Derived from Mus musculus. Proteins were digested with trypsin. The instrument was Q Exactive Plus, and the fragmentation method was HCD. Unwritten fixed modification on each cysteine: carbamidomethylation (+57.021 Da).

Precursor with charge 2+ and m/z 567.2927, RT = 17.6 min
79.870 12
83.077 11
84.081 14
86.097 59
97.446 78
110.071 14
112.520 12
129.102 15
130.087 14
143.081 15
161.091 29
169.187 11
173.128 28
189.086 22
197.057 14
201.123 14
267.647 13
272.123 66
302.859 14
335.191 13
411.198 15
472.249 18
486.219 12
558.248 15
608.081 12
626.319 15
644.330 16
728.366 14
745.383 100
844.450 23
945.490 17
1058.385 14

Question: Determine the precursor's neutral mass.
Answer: Take the m/z, subtract 1.00728, multiply what remains by 2, and you get 1132.571 Da.

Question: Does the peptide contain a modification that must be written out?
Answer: Negative.

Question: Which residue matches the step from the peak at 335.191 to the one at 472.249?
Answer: Gap of 137.058 observed, consistent with residue mass 137.059 for histidine (H).

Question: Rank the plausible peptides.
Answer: TSTVTTAHTSK
Probability: 99%
Runners-up: none close

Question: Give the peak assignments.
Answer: immonium K-NH3 = 84.081, immonium H = 110.071, y1-H2O = 129.102, y1-NH3 = 130.087, a2 = 161.091, internal-TV-CO = 173.128, b2 = 189.086, internal-TV = 201.123, b3-H2O = 272.123, y3 = 335.191, internal-TTAH = 411.198, y4 = 472.249, y6-H2O = 626.319, y6 = 644.330, y7 = 745.383, y8 = 844.450, y9 = 945.490

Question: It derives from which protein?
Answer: Ral GTPase-activating protein subunit beta (Ralgapb, Q8BQZ4), residues 398 to 408.

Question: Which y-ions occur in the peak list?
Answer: y3, y4, y6, y7, y8 and y9.

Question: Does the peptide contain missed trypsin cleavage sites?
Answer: Missed cleavages: none.

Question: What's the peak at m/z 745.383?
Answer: The signal at m/z 745.383 corresponds to y7, namely the last 7 residues (TTAHTSK), charge 1+.